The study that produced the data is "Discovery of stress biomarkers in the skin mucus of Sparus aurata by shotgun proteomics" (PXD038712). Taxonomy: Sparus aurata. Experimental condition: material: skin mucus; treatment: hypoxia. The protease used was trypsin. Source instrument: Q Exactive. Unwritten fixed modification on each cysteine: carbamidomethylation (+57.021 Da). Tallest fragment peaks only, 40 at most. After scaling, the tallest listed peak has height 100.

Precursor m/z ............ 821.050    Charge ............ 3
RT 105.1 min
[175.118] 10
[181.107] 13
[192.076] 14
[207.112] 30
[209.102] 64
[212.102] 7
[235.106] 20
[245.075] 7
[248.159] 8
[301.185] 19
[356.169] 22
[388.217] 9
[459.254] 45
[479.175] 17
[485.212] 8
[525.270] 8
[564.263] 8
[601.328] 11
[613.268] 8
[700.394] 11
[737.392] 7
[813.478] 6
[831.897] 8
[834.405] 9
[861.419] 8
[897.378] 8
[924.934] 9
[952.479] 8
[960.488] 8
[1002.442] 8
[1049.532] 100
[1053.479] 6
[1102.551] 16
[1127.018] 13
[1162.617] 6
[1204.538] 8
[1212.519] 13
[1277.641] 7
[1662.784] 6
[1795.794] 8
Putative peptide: AHFEQWGGLTDCVVMRDPNTK
Match probability: 0.99
PTMs: only the fixed ones
Chemical formula: C106H161N31O33S2
Calculated monoisotopic mass: 2460.1314 Da
Matched intensity: 39%
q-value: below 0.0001
Source protein: Heterogeneous nuclear ribonucleoprotein A1b (HNRNPA1L2, A0A671X7L2)
Species: Sparus aurata
Precursor neutral mass: 2460.128 Da
Residues whose order the peaks leave open: A1-H2, G7-T10, D11-V13, M15-D17, P18-N19, T20-K21
Peak assignments: y2 at 248.159 | y4 at 459.254 | y7 at 861.419 | y8 at 960.488 | y15 at 1662.784 | y15(2+) at 831.897 | y16(2+) at 924.934 | y18(2+) at 1053.479 | y19(2+) at 1127.018 | b2 at 209.102 | b3 at 356.169 | b4 at 485.212 | b5 at 613.268 | b10(2+) at 564.263 | a2 at 181.107